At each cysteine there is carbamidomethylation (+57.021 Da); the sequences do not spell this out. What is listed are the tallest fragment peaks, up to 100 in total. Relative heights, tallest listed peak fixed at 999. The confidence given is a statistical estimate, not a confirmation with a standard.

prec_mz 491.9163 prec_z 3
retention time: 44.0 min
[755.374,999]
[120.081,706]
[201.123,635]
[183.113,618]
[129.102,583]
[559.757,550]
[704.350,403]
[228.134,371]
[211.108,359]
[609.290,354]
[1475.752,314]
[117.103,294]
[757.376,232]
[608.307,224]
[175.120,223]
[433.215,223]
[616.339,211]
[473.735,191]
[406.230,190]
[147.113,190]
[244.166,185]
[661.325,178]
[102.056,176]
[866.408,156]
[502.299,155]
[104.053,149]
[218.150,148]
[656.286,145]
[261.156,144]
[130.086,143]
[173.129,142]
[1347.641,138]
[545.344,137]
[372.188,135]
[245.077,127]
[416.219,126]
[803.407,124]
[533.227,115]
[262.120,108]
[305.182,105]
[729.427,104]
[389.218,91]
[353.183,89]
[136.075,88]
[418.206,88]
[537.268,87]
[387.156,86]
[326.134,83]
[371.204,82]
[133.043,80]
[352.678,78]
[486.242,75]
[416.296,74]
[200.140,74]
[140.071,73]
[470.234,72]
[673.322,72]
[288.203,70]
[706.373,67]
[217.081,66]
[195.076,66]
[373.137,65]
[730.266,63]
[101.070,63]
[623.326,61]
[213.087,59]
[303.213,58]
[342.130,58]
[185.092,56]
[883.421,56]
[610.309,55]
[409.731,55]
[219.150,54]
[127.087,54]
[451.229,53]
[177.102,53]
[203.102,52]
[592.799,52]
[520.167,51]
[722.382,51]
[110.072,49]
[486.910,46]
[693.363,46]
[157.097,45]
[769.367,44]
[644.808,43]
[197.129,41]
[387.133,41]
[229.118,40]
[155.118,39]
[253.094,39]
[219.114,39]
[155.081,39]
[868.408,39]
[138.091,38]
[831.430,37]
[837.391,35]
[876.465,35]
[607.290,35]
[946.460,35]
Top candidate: KGPEEDLCELKR
Certainty: probable
Alternatives: none close
PTMs: only the fixed ones | Molecular formula: C61H104N18O22S | Calculated monoisotopic mass: 1472.7293 Da | Mass error: -1.5 ppm | Backbone bonds with an ion: 8 of 11 | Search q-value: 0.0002 | Protein match: Male-specific transcript 84B, isoform B (Mst84B, Q86BB0) | Order not fixed by the main ion series: P3-D6
Annotated peaks: 102.056 is Imm-E | 133.043 is Imm-C(cam) | 175.120 is y1 | 200.140 is y3-NH3++ | 303.213 is y2 | 353.183 is y5++ | 409.731 is y6++ | 416.296 is y3 | 486.242 is p-NH3+++ | 545.344 is y4 | 644.808 is y10++ | 656.286 is b6 | 673.322 is y11++ | 769.367 is b7
Probably mixed in: VQFAMTSAK, charge 2, m/z 491.75; its peaks: 147.113 is y1 | 218.150 is y2 | 228.134 is b2 | 305.182 is y3 | 406.230 is y4 | 537.268 is y5 | 608.307 is y6 | 755.374 is y7

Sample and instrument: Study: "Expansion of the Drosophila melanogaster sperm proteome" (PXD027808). The biological source of the sample is Drosophila melanogaster. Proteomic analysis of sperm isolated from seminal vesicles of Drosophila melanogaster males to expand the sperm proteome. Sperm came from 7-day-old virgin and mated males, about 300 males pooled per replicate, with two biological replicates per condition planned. The sample: strain: w1118; material: sperm from seminal vesicles; time: 7 days old; medium: cornmeal medium. The digesting enzyme was trypsin. Which instrument? Q Exactive.